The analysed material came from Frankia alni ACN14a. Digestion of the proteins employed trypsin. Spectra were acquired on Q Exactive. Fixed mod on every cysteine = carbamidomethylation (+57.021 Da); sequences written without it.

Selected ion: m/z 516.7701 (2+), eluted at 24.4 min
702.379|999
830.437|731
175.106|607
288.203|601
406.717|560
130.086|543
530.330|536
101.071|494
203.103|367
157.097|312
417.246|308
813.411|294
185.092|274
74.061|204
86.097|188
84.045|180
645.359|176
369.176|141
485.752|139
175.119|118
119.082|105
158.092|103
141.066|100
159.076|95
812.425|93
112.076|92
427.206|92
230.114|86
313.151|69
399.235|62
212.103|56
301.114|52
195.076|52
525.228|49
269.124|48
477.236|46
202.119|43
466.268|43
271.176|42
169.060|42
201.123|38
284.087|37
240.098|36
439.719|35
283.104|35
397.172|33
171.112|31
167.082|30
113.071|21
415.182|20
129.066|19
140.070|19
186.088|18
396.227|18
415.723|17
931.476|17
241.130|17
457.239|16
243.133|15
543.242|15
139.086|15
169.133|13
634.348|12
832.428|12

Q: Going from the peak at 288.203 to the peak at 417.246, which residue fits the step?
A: Here the gap is 129.043, a match for glutamate (E) with its residue mass of 129.043.

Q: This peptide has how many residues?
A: 9 residues long.

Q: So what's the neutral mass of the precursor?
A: Taking the proton mass 1.00728 off the m/z and then multiplying by 2 gives 1031.526 Da.

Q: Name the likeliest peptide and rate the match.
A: TTQGDIEIR, probability 0.99

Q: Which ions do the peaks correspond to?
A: 74.06 is a1, 84.05 is imm(E-18), 86.10 is imm(L/I), 101.07 is imm(Q), 158.09 is y1-17, 175.11 is a2, 175.12 is y1, 185.09 is b2-18, 186.09 is internal QG, 202.12 is internal TQ-28, 203.10 is b2, 212.10 is internal TQ-18, 230.11 is internal TQ, 243.13 is internal IE, 271.18 is y2-17, 288.20 is y2, 301.11 is internal QGD, 313.15 is b3-18, 399.24 is y3-18, 406.72 is y7-18^2, 415.18 is internal GDIE, 415.72 is y7^2, 417.25 is y3, 457.24 is y8-18^2, 530.33 is y4, 645.36 is y5, 702.38 is y6, 812.43 is y7-18, 813.41 is y7-17, 830.44 is y7, 931.48 is y8

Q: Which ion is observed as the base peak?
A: The ion observed at m/z 702.379 is y6. It represents the last 6 residues (GDIEIR), charge 1+.